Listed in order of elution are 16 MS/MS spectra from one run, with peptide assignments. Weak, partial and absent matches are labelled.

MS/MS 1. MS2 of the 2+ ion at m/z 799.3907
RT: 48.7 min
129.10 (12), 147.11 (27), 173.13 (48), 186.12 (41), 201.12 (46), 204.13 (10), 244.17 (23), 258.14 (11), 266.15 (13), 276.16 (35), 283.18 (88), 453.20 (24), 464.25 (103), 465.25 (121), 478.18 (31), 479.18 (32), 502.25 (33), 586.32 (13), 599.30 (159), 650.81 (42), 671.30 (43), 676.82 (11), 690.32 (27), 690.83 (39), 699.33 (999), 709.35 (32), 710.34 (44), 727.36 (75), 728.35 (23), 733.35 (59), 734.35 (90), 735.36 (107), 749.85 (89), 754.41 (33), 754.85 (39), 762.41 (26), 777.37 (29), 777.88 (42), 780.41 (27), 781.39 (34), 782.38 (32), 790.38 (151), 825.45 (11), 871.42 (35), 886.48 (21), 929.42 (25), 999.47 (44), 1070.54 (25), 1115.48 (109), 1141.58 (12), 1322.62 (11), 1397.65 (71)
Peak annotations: [(147.11, "y1"), (276.16, "y2"), (502.25, "y4"), (599.30, "y5"), (727.36, "y6"), (929.42, "y8"), (1115.48, "y10"), (650.81, "y11^2"), (1397.65, "y12"), (699.33, "y12^2"), (749.85, "y13^2"), (201.12, "b2"), (871.42, "b8"), (999.47, "b9"), (1322.62, "b12"), (129.10, "y1-H2O"), (258.14, "y2-H2O"), (709.35, "y6-H2O"), (710.34, "y6-NH3"), (690.32, "y12-H2O^2"), (173.13, "a2"), (790.38, "precursor-H2O^2"), (283.18, "PK[Carbamidomethyl] internal"), (453.20, "PPEE internal"), (671.30, "PK[Carbamidomethyl]GESD internal"), (690.83, "y12-H2O^2 M+1")]
Candidates:
* VTPK[Carbamidomethyl]GESDQPPEEK - 0.70

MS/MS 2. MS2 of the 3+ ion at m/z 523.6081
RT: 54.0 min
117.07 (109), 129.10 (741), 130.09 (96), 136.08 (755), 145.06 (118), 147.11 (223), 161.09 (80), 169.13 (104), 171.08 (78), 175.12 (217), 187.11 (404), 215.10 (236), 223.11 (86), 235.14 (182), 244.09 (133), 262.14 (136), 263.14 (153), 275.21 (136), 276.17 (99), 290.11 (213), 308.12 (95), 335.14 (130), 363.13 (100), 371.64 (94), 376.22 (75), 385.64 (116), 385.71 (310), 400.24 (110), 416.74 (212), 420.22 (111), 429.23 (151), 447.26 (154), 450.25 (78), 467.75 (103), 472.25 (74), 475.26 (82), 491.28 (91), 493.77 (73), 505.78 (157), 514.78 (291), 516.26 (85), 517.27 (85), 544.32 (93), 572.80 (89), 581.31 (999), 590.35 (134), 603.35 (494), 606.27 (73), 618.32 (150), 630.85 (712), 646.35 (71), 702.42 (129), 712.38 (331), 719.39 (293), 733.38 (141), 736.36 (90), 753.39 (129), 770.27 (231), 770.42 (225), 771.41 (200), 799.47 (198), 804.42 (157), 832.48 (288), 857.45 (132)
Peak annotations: [(175.12, "y1"), (618.32, "y5"), (467.75, "y8^2"), (581.31, "y10^2"), (630.85, "y11^2"), (712.38, "y12^2"), (475.26, "y12^3"), (145.06, "b2"), (308.12, "b3"), (516.26, "y9-NH3^2"), (572.80, "y10-NH3^2"), (290.11, "b3-H2O"), (117.07, "a2"), (517.27, "precursor-H2O^3"), (376.22, "YVL internal"), (136.08, "imm(Y)")]
Candidates:
* GSYVLNSTKGEKER isolated at M+1 - 0.85

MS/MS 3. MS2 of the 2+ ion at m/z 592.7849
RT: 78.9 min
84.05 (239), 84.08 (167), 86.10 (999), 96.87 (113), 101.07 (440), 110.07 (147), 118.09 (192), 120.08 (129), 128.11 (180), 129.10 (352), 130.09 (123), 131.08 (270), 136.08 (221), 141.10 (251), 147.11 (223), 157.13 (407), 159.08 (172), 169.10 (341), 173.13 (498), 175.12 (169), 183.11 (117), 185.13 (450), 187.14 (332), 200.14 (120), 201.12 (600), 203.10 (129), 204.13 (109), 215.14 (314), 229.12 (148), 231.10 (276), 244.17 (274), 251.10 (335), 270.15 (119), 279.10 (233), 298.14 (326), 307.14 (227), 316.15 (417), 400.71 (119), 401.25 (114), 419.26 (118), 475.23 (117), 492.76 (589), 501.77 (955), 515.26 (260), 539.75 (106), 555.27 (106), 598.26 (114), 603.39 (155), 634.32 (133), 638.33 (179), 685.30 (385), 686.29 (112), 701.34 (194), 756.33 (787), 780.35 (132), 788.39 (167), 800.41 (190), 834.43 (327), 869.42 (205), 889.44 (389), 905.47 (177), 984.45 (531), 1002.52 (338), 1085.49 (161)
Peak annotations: [(147.11, "y1"), (307.14, "y2"), (598.26, "y4"), (685.30, "y5"), (756.33, "y6"), (869.42, "y7"), (984.45, "y8"), (1085.49, "y9"), (201.12, "b2"), (316.15, "b3"), (129.10, "y1-H2O"), (130.09, "y1-NH3"), (183.11, "b2-H2O"), (298.14, "b3-H2O"), (173.13, "a2"), (84.05, "imm(Q-NH3)"), (84.08, "imm(K-NH3)"), (86.10, "imm(L/I)"), (101.07, "imm(Q)"), (136.08, "imm(Y)")]
Candidates:
* VTDIASYQC[Carbamidomethyl]K - 0.99
Precursor error: +0.8 ppm

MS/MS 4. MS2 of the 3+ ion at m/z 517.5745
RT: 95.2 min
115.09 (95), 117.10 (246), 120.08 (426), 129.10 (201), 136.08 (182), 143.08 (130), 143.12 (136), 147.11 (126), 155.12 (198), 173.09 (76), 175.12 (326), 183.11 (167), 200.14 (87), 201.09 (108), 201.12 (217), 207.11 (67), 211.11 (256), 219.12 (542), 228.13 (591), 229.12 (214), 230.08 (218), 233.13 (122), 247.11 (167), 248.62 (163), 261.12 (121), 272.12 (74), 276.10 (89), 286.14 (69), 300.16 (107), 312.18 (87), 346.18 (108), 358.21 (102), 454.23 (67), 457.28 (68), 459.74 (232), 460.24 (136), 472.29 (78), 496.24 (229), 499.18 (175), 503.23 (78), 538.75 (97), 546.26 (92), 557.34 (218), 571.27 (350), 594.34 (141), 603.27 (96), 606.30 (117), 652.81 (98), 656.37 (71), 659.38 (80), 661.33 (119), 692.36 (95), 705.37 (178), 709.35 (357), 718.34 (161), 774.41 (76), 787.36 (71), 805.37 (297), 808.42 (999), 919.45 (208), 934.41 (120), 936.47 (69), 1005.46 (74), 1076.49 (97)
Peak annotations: [(175.12, "y1"), (312.18, "y2"), (571.27, "y4"), (286.14, "y4^2"), (718.34, "y5"), (805.37, "y6"), (934.41, "y7"), (1005.46, "y8"), (503.23, "y8^2"), (1076.49, "y9"), (538.75, "y9^2"), (603.27, "y10^2"), (652.81, "y11^2"), (247.11, "b2"), (346.18, "b3"), (546.26, "b5"), (496.24, "y3-H2O"), (787.36, "y6-H2O"), (183.11, "b2-CH4SO"), (219.12, "a2"), (272.12, "EAA internal"), (300.16, "VEA internal"), (120.08, "imm(F)")]
Candidates:
* M[Oxidation]VVEAAESFGW[Oxidation]HR - 0.75

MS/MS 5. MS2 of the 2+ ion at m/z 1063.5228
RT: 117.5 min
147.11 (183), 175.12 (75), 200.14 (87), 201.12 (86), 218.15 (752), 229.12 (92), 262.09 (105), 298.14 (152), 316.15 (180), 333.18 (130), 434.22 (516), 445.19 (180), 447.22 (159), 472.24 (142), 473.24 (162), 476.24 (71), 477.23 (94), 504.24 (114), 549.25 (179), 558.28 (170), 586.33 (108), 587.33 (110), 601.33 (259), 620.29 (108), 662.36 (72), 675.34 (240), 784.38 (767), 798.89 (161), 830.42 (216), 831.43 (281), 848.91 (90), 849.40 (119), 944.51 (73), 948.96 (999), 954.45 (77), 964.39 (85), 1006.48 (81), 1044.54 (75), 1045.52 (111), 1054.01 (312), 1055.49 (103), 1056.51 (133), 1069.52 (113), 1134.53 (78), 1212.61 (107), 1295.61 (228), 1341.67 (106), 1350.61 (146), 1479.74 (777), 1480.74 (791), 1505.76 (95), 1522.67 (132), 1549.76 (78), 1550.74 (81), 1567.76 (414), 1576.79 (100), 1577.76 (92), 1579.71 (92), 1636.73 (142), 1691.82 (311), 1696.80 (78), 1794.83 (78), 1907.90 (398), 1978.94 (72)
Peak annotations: [(147.11, "y1"), (218.15, "y2"), (333.18, "y3"), (434.22, "y4"), (549.25, "y5"), (620.29, "y6"), (830.42, "y8"), (1056.51, "y10"), (1212.61, "y11"), (1341.67, "y12"), (1567.76, "y14"), (1696.80, "y15"), (848.91, "y15^2"), (948.96, "y17^2"), (1006.48, "y18^2"), (229.12, "b2"), (316.15, "b3"), (558.28, "b5"), (1069.52, "b9"), (1295.61, "b11"), (1505.76, "b13"), (1576.79, "b14"), (1691.82, "b15"), (1907.90, "b17"), (954.45, "b17^2"), (1978.94, "b18"), (200.14, "y2-H2O"), (1549.76, "y14-H2O"), (1550.74, "y14-NH3"), (298.14, "b3-H2O"), (201.12, "a2"), (1054.01, "precursor-H2O^2"), (445.19, "DSLE internal"), (831.43, "y8 M+1"), (849.40, "y15^2 M+1")]
Candidates:
* IDSLEPEERPEPLADTDAK isolated at M+1 - 0.99

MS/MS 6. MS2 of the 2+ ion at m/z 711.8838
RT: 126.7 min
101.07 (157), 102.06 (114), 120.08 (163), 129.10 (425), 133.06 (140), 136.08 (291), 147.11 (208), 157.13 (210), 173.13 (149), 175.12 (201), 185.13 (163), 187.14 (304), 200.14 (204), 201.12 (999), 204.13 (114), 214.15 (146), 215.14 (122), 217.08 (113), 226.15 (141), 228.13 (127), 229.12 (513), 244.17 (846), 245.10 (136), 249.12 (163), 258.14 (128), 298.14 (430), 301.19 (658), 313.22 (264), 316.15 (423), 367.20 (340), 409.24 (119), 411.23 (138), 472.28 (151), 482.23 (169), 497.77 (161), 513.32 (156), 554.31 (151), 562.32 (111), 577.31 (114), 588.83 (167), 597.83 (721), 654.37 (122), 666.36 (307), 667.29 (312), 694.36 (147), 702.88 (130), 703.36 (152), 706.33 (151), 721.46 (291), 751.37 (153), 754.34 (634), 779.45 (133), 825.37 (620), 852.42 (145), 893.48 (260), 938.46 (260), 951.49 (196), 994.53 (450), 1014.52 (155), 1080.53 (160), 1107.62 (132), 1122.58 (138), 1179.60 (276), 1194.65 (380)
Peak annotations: [(147.11, "y1"), (244.17, "y2"), (472.28, "y4"), (666.36, "y5"), (779.45, "y6"), (893.48, "y7"), (994.53, "y8"), (497.77, "y8^2"), (1107.62, "y9"), (554.31, "y9^2"), (1194.65, "y10"), (597.83, "y10^2"), (654.37, "y11^2"), (229.12, "b2"), (316.15, "b3"), (951.49, "b8"), (1080.53, "b9"), (1179.60, "b10"), (129.10, "y1-H2O"), (226.15, "y2-H2O"), (588.83, "y10-H2O^2"), (298.14, "b3-H2O"), (411.23, "b4-H2O"), (201.12, "a2"), (702.88, "precursor-H2O^2"), (703.36, "precursor-NH3^2"), (187.14, "LT-CO internal"), (200.14, "NI-CO internal"), (215.14, "LT internal"), (228.13, "NI internal"), (102.06, "imm(E)")]
Candidates:
* DLSLTNIH[Carbamidomethyl]EVPK - 0.75

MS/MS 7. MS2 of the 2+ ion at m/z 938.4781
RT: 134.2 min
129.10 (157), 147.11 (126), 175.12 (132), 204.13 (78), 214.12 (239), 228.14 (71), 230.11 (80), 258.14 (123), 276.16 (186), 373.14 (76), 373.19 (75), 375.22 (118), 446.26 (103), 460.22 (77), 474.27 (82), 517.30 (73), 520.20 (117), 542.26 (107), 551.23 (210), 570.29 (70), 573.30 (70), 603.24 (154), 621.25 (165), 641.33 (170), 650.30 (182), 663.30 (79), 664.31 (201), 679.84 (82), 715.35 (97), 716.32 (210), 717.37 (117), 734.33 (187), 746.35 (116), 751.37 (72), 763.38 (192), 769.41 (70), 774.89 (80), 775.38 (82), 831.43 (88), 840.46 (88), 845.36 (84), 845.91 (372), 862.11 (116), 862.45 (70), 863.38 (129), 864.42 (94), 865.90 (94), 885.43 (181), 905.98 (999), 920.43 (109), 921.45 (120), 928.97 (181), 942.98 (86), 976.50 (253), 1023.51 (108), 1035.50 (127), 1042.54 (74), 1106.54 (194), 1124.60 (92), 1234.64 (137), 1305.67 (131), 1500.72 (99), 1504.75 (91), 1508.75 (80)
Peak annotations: [(147.11, "y1"), (276.16, "y2"), (375.22, "y3"), (446.26, "y4"), (517.30, "y5"), (1035.50, "y9"), (1106.54, "y10"), (1234.64, "y11"), (1305.67, "y12"), (717.37, "y13^2"), (774.89, "y14^2"), (831.43, "y15^2"), (214.12, "b2"), (570.29, "b5"), (641.33, "b6"), (769.41, "b7"), (840.46, "b8"), (679.84, "b12^2"), (715.35, "b13^2"), (1500.72, "b14"), (129.10, "y1-H2O"), (258.14, "y2-H2O"), (1042.54, "y10-CH4SO"), (905.98, "precursor-CH4SO^2"), (928.97, "precursor-H2O^2")]
Candidates:
* VNIDQAKAEELM[Oxidation]AAVEK isolated at M+1 - 0.99

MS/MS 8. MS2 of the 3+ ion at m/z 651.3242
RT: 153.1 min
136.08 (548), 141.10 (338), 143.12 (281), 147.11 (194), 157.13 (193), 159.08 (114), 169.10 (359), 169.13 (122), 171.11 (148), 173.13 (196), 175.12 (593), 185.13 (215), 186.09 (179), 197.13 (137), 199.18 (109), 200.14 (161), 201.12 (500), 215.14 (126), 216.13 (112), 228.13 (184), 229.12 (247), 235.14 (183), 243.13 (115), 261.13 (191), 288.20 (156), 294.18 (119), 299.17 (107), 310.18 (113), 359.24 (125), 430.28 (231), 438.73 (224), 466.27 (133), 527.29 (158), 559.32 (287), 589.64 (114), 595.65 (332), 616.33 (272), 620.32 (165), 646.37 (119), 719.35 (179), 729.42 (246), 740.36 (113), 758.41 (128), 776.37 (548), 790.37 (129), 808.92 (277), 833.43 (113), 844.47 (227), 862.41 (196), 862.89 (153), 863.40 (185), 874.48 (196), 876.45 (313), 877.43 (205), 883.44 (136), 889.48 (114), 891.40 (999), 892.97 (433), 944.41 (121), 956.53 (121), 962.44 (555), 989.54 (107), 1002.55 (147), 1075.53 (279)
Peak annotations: [(175.12, "y1"), (288.20, "y2"), (359.24, "y3"), (430.28, "y4"), (559.32, "y5"), (719.35, "y6"), (776.37, "y7"), (891.40, "y8"), (962.44, "y9"), (1075.53, "y10"), (216.13, "b2"), (616.33, "b6"), (729.42, "b7"), (876.45, "b8"), (438.73, "b8^2"), (989.54, "b9")]
Candidates:
* SKETGILM[Oxidation]LADGC[Carbamidomethyl]EAALR isolated at M+1 - 0.99

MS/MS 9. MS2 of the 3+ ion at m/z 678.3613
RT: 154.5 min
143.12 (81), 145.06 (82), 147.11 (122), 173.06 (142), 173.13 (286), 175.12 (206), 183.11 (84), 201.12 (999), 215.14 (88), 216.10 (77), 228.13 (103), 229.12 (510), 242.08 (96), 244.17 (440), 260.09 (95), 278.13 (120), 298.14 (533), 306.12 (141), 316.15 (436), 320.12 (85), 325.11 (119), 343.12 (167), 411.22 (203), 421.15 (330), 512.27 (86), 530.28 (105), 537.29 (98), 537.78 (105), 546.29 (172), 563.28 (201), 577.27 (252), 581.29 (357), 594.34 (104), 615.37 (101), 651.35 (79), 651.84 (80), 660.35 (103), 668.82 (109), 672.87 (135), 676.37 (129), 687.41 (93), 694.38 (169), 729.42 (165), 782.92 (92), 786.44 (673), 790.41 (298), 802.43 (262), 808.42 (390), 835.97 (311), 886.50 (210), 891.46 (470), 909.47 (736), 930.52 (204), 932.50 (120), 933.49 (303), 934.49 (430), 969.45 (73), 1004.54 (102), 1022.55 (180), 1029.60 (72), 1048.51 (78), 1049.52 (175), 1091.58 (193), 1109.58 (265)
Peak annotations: [(147.11, "y1"), (244.17, "y2"), (687.41, "y7"), (802.43, "y8"), (930.52, "y9"), (1029.60, "y10"), (615.37, "y12^2"), (672.87, "y13^2"), (729.42, "y14^2"), (786.44, "y15^2"), (835.97, "y16^2"), (886.50, "y17^2"), (173.06, "b2"), (260.09, "b3"), (242.08, "b3-H2O"), (343.12, "b4-H2O"), (145.06, "a2"), (298.14, "LDS-H2O internal"), (316.15, "LDS internal")]
Candidates:
* DGSTVNLDSLVKDGVVTSPK isolated at M+2 - 0.99

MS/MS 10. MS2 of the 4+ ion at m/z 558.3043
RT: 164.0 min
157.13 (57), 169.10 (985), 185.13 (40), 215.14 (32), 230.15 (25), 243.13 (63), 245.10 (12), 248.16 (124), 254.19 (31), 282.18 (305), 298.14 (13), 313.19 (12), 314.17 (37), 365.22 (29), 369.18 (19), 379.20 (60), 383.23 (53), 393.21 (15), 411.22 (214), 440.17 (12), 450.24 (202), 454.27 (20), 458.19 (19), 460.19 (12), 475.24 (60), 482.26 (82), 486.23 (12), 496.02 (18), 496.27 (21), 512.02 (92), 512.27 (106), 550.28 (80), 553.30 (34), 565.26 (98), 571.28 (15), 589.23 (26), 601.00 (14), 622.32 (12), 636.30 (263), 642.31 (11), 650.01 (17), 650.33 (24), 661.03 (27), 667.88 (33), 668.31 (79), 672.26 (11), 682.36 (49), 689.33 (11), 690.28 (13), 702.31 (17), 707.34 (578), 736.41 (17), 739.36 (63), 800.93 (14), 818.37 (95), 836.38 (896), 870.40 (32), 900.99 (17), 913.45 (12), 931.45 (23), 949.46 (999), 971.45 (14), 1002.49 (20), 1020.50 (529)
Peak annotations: [(667.88, "y11^2"), (736.41, "y12^2"), (800.93, "y13^2"), (900.99, "y15^2"), (601.00, "y15^3"), (650.01, "y16^3"), (682.36, "y17^3"), (512.02, "y17^4"), (185.13, "b2"), (282.18, "b3"), (365.22, "b4-CH4SO"), (157.13, "a2"), (254.19, "a3"), (512.27, "y17^4 M+1")]
Candidates:
* LAPM[Oxidation]TVEHGYLEFARPILR isolated at M+1 - 0.50

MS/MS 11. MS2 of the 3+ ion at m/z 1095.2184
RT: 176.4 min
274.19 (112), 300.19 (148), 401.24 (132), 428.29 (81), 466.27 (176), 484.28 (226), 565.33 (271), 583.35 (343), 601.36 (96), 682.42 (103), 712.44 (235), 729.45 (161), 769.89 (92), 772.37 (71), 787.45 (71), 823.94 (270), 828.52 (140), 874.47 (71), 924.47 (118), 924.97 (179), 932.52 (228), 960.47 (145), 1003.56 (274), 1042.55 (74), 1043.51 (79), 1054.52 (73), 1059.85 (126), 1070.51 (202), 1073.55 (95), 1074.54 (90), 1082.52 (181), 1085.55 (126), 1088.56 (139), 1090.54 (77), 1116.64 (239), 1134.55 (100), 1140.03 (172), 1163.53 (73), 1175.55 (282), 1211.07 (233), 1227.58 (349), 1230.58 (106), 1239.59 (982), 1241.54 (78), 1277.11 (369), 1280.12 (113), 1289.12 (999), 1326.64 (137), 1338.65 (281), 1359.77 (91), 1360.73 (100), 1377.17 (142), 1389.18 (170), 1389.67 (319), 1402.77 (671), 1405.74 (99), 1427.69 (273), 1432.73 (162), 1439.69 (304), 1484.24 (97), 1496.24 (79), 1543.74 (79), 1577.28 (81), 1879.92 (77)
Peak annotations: [(787.45, "y7"), (874.47, "y8"), (1134.55, "y10"), (1070.51, "y20^2"), (1163.53, "y22^2"), (1227.58, "y24^2"), (1277.11, "y25^2"), (1326.64, "y26^2"), (1377.17, "y27^2"), (1427.69, "y28^2"), (1484.24, "y29^2"), (1577.28, "y31^2"), (428.29, "b4"), (729.45, "b7"), (828.52, "b8"), (1074.54, "b22^2"), (712.44, "b7-NH3"), (1239.59, "b25-NH3^2"), (1289.12, "b26-NH3^2"), (1088.56, "precursor-H2O^3"), (300.19, "SVI internal"), (401.24, "SVIT internal")]
Candidates:
* KSVITTVVGAADSASRFPSASDMESVQGSIQR isolated at M+2 - 0.90

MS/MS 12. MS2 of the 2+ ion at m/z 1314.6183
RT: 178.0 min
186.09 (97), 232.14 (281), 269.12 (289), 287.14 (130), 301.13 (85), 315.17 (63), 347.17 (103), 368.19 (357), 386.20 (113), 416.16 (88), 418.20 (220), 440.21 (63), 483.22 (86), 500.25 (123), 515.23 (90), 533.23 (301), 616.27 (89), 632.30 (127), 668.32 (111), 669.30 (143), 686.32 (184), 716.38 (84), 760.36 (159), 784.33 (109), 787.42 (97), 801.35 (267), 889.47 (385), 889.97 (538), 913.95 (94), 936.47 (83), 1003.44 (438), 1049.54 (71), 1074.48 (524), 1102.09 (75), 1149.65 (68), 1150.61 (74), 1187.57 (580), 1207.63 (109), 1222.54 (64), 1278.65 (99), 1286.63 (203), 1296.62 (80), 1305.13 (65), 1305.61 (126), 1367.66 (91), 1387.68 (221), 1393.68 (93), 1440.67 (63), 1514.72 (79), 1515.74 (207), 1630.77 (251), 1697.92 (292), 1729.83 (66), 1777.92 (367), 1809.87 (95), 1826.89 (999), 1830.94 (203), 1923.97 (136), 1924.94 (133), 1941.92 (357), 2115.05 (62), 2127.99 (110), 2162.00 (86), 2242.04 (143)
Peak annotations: [(232.14, "y2"), (347.17, "y3"), (418.20, "y4"), (533.23, "y5"), (632.30, "y6"), (760.36, "y7"), (1003.44, "y9"), (1074.48, "y10"), (1187.57, "y11"), (1286.63, "y12"), (1387.68, "y13"), (1515.74, "y14"), (1630.77, "y15"), (1729.83, "y16"), (1826.89, "y17"), (913.95, "y17^2"), (1941.92, "y18"), (2127.99, "y19"), (2242.04, "y20"), (186.09, "b2"), (287.14, "b3"), (386.20, "b4"), (500.25, "b5"), (686.32, "b6"), (801.35, "b7"), (1440.67, "b13"), (515.23, "y5-H2O"), (1809.87, "y17-NH3"), (269.12, "b3-H2O"), (368.19, "b4-H2O"), (483.22, "b5-NH3"), (668.32, "b6-H2O"), (669.30, "b6-NH3"), (784.33, "b7-NH3"), (1222.54, "b11-H2O"), (1305.61, "precursor-NH3^2"), (301.13, "NW internal"), (315.17, "TVN internal"), (416.16, "NWD internal"), (440.21, "PVDQ internal")]
Candidates:
* NATVNWDPVDQTVLANEQVDADGR isolated at M+1 - 0.99

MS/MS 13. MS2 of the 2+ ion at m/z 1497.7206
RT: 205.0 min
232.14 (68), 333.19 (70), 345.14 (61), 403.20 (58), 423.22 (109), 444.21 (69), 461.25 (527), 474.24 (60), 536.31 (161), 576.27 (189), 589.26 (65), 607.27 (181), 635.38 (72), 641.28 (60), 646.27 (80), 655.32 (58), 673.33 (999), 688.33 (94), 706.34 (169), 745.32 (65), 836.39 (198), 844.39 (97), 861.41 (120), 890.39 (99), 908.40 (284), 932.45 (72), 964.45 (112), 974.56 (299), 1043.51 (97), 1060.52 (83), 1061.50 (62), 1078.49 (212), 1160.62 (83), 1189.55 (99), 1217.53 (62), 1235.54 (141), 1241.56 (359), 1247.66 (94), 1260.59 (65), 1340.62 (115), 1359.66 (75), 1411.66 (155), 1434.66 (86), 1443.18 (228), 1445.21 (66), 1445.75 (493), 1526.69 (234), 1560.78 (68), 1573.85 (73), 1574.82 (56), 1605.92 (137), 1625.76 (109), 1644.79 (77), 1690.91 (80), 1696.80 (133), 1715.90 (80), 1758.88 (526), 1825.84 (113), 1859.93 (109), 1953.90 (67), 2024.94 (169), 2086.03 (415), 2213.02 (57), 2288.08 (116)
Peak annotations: [(423.22, "y3"), (536.31, "y4"), (635.38, "y5"), (974.56, "y8"), (1160.62, "y10"), (1247.66, "y11"), (1445.75, "y13"), (1560.78, "y14"), (1758.88, "y16"), (1859.93, "y17"), (2086.03, "y19"), (1043.51, "y19^2"), (2288.08, "y21"), (607.27, "b6"), (706.34, "b7"), (908.40, "b9"), (1235.54, "b12"), (1644.79, "y15-NH3"), (403.20, "b4-H2O"), (474.24, "b5-H2O"), (589.26, "b6-H2O"), (688.33, "b7-H2O"), (890.39, "b9-H2O"), (1217.53, "b12-H2O"), (345.14, "ASAD internal"), (641.28, "PETPTD internal")]
Candidates:
* YVASADVSDPETPTDPTSGEPLEVLFEK isolated at M+1 - 0.90

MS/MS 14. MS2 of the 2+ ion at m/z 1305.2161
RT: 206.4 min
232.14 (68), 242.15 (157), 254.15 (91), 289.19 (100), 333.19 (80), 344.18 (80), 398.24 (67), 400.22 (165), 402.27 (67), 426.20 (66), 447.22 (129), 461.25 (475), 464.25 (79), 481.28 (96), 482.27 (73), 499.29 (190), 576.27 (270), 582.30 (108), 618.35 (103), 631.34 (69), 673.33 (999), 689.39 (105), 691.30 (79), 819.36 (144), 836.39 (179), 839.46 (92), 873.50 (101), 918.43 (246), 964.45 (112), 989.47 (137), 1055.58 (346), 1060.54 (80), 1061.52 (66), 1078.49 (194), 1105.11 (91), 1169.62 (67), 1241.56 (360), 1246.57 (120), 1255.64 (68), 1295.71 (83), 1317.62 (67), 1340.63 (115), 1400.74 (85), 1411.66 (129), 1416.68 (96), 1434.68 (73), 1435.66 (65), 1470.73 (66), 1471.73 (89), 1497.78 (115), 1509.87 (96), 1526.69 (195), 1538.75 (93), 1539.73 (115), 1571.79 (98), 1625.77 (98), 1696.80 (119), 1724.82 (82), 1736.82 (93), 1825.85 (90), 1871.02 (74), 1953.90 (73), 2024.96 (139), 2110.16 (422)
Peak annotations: [(289.19, "y3"), (402.27, "y4"), (618.35, "y6"), (689.39, "y7"), (873.50, "y9"), (1871.02, "y18"), (2110.16, "y21"), (1055.58, "y21^2"), (1105.11, "y22^2"), (400.22, "b4"), (499.29, "b5"), (254.15, "b3-H2O"), (481.28, "b5-H2O"), (482.27, "b5-NH3"), (1295.71, "precursor-H2O^2"), (426.20, "PAAAD internal")]
Candidates:
* GTIQVPAAADKEQLEALALASEIAAK isolated at M+1 - 0.90

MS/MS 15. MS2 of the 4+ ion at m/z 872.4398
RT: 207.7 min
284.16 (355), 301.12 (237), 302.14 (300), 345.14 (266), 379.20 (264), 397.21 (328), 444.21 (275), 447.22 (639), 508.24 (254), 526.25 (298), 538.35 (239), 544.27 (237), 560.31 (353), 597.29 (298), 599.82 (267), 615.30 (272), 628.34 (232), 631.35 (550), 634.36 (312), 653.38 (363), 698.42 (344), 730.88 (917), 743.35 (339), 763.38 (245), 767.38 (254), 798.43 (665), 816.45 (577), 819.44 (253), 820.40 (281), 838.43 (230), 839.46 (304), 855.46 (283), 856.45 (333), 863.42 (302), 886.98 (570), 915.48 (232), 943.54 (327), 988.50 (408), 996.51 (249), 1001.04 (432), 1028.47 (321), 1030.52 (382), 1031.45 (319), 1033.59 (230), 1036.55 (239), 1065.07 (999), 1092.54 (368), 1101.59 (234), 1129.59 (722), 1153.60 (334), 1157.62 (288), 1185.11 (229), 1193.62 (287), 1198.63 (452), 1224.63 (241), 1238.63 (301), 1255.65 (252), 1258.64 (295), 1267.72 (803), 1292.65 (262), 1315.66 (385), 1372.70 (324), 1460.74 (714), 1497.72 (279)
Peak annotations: [(538.35, "y4"), (653.38, "y5"), (1267.72, "y11"), (634.36, "y11^2"), (698.42, "y12^2"), (886.98, "y15^2"), (943.54, "y16^2"), (1001.04, "y17^2"), (1036.55, "y18^2"), (1065.07, "y19^2"), (1129.59, "y20^2"), (1193.62, "y21^2"), (1315.66, "y23^2"), (544.27, "b5"), (615.30, "b6"), (743.35, "b7"), (856.45, "b8"), (1185.11, "y21-NH3^2"), (397.21, "b4-H2O"), (526.25, "b5-H2O"), (597.29, "b6-H2O"), (838.43, "b8-H2O"), (302.14, "TEA internal")]
Candidates:
* EAITEAQLDEQEGADIMM[Oxidation]VKPGLAYLDIIHR isolated at M+1 - 0.55
* EAITEAQLDEQEGADIM[Oxidation]MVKPGLAYLDIIHR isolated at M+1 - 0.40

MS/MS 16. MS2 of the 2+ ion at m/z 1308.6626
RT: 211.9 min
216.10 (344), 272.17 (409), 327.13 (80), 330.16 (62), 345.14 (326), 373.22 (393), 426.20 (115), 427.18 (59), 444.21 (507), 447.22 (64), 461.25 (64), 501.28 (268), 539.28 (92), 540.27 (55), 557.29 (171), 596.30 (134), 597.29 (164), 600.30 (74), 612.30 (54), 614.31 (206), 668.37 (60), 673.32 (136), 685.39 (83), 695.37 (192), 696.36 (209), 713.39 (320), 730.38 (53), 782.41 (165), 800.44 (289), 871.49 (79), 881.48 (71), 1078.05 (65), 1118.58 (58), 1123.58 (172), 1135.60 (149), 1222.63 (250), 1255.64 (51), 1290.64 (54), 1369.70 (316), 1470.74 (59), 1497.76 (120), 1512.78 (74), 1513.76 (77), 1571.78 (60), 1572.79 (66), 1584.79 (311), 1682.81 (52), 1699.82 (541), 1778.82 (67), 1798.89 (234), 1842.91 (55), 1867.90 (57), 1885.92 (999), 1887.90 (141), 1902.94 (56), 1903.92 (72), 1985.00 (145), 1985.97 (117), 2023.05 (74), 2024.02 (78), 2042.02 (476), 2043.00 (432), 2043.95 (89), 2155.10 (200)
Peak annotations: none made
Candidates: no peptide assigned

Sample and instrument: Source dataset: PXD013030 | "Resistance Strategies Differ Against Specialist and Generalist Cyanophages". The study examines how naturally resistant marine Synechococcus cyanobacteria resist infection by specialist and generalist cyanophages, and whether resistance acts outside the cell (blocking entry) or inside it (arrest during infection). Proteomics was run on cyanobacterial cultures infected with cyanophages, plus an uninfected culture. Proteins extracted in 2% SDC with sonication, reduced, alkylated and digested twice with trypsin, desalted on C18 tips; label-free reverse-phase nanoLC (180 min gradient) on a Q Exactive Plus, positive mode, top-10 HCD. Conditions of this sample: organism: Synechococcus; treatment: cyanophage infection. The proteins underwent trypsin digestion. The peptide ions were fragmented by HCD.